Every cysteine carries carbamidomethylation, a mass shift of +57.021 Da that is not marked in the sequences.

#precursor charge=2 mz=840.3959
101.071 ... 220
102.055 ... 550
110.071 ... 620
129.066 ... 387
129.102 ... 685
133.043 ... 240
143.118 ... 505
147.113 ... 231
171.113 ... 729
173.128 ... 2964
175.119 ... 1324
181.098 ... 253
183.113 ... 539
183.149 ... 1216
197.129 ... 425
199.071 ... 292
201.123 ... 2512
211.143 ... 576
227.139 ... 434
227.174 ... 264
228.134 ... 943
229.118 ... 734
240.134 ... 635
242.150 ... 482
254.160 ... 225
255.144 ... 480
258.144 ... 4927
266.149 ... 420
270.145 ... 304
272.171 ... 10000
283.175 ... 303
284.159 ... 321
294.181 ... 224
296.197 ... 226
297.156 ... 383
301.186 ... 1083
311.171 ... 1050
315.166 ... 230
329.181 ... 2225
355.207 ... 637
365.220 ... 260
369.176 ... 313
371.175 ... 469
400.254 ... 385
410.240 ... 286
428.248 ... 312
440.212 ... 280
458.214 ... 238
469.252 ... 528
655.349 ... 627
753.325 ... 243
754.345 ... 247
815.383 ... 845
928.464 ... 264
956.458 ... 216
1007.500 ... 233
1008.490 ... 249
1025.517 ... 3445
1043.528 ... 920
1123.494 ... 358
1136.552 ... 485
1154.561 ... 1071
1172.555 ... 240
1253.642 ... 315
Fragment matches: {"y2": 272.171, "b3": 258.144, "y9-H3PO4": 1025.517, "a2": 173.128, "b2": 201.123, "b4": 329.181, "y1": 175.119, "int PI-CO": 183.149, "a4": 301.186, "y10-H3PO4": 1154.561, "b4-H2O": 311.171, "int GAV": 228.134, "y7-H3PO4": 815.383, "int VE": 229.118, "int LG": 171.113, "y3-H3PO4": 355.207, "b3-H2O": 240.134, "y6-H3PO4": 655.349, "int PI": 211.143, "E immonium": 102.055, "b2-H2O": 183.113, "y4-H3PO4": 469.252, "int LG-CO": 143.118, "int LGA": 242.150, "y2-NH3": 255.144, "int PIC": 371.175, "int GA": 129.066, "a5": 400.254, "y9": 1123.494, "b5": 428.248, "b5-H2O": 410.240, "y8-H3PO4": 928.464, "y6": 753.325, "C(cam) immonium": 133.043, "y2-H2O": 254.160, "int GA-CO": 101.071}
Candidate: SLGAVEPICSVNT[Phospho]PR
Match probability: 99%
Modifications: phosphorylation on T13; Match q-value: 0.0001; Organism: Homo sapiens; Measured neutral mass: 1678.777 Da

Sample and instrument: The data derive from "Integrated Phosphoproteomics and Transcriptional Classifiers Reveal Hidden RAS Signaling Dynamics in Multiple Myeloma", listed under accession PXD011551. organism=Homo sapiens. Sample details: health: multiple myeloma; strain: MM.1S; extract: phosphopeptide enrichment (Fe3+-IMAC). The enzyme used for digestion was trypsin. Acquisition: HCD on Q Exactive Plus.